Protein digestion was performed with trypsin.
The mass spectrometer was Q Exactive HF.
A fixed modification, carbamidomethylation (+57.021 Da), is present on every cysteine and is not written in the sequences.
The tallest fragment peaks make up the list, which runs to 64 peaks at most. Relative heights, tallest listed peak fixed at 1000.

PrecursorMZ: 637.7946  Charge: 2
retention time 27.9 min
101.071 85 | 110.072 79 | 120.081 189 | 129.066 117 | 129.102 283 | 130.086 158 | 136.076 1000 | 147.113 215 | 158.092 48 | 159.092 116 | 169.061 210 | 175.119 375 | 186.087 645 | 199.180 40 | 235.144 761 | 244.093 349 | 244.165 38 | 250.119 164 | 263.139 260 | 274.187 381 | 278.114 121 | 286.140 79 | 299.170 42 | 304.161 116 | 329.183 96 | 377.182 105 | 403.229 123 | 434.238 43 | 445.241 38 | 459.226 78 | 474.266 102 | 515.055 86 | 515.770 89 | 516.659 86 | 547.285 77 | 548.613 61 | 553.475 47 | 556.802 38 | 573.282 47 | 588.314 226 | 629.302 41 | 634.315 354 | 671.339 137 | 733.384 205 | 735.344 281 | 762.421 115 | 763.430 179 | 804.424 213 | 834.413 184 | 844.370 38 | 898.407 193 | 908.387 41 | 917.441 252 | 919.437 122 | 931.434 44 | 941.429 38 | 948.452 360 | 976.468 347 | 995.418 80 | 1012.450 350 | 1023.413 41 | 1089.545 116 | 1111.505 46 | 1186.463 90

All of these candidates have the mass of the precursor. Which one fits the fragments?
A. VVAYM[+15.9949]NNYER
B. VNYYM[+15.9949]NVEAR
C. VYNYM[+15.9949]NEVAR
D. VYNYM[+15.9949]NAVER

D, VYNYM[+15.9949]NAVER. Count the b and y ions that match: 2 for A, 6 for B, 8 for C and 10 for D.

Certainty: confident
Peak assignments: 175.12 (y1+); 304.16 (y2+); 403.23 (y3+); 474.27 (y4+); 588.31 (y5+); 735.34 (y6+); 898.41 (y7+); 1012.45 (y8+); 263.14 (b2+); 377.18 (b3+); 158.09 (y1-NH3+); 834.41 (y7-CH4SO+); 948.45 (y8-CH4SO+); 995.42 (y8-NH3+); 235.14 (a2+); 136.08 (imm. Y)
Probably co-isolated: GQLGDAVSGTDVR/2 at m/z 637.82, with 186.09 (b2+); 274.19 (y2+); 299.17 (b3+); 547.29 (y5+); 634.32 (y6+); 733.38 (y7+); 804.42 (y8+); 976.47 (y10+); 1089.55 (y11+)